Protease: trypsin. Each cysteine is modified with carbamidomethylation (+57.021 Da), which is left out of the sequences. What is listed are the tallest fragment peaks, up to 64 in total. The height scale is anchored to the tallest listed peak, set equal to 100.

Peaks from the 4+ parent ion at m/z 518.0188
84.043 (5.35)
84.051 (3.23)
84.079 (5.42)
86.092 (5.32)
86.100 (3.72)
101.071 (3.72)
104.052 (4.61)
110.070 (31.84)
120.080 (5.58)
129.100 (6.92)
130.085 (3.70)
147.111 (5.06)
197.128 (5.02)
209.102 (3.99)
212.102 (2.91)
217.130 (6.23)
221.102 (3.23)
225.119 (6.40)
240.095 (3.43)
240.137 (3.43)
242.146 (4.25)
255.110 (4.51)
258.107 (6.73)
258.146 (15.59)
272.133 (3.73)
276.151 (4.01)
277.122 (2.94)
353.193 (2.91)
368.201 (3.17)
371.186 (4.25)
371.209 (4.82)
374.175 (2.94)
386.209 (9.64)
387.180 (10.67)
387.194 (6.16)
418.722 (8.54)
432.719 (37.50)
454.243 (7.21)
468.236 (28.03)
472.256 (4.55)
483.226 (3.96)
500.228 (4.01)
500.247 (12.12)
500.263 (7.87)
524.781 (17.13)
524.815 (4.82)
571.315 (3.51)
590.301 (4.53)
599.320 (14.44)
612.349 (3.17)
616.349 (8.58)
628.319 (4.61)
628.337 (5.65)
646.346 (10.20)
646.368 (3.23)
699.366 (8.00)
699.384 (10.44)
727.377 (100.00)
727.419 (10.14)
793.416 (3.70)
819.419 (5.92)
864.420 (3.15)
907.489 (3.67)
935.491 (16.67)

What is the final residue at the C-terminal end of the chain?
Lysine [K].

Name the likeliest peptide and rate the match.
DRVEVQHALMPFELQEK
Assignment confidence: secure, 99%

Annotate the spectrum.
imm(E-H2O) 84.043 | imm(K-NH3) 84.079 | imm(Q) 101.071 | imm(M) 104.052 | imm(H) 110.070 | imm(F) 120.080 | y1-H2O 129.100 | y1-NH3 130.085 | y1 147.111 | int. HA 209.102 | int. QE-H2O 240.095 | int. LQ 242.146 | b2-NH3 255.110 | int. QE 258.107 | y2-H2O 258.146 | b2 272.133 | y2 276.151 | int. FE 277.122 | b3-H2O 353.193 | b3 371.209 | int. PFE 374.175 | y3-H2O 386.209 | y3-NH3 387.194 | b7++ 432.719 | b8++ 468.236 | a4 472.256 | b4-NH3 483.226 | b4 500.247 | y4-NH3 500.263 | b9++ 524.781 | a5 571.315 | b10++ 590.301 | b5 599.320 | y5-H2O 628.337 | y5 646.346 | a6 699.384 | b6 727.377 | y6 793.416 | b7 864.420 | a8 907.489 | b8 935.491